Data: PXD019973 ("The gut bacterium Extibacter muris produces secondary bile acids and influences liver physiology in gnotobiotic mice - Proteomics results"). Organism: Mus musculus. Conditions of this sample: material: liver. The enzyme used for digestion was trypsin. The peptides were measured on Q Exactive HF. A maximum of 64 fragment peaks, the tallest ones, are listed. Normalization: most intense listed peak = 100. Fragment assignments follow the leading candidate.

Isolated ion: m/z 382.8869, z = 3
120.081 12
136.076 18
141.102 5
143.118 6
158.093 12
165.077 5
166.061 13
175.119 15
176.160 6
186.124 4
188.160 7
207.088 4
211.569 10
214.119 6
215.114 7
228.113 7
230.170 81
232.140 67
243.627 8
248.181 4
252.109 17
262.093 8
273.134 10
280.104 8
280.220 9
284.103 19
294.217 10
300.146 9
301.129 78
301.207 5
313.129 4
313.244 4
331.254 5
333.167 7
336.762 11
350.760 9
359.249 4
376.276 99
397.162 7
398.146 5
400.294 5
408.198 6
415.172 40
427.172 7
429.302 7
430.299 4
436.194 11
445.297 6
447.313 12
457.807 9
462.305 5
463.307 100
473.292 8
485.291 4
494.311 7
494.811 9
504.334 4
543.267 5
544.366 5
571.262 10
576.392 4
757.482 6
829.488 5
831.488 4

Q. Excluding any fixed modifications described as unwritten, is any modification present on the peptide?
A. Yes; a TMT 6/10/11-plex tag on K8.

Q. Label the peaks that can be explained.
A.
mz,ion
136.076,Y immonium
186.124,internal NV-CO
214.119,internal NV
230.170,cleaved tag
252.109,internal HN
273.134,a2
301.129,b2
359.249,y1-NH3
376.276,y1
397.162,b3-H2O
398.146,b3-NH3
408.198,internal HNVG
415.172,b3
445.297,y2-H2O
463.307,y2
543.267,a5
571.262,b5
576.392,y3

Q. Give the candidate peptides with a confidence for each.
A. YHNVGLSK[TMT6plex] 99%

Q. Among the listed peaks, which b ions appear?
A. b2, b3 and b5.

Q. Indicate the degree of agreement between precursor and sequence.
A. The expected m/z is 382.8871, making the error -0.6 ppm.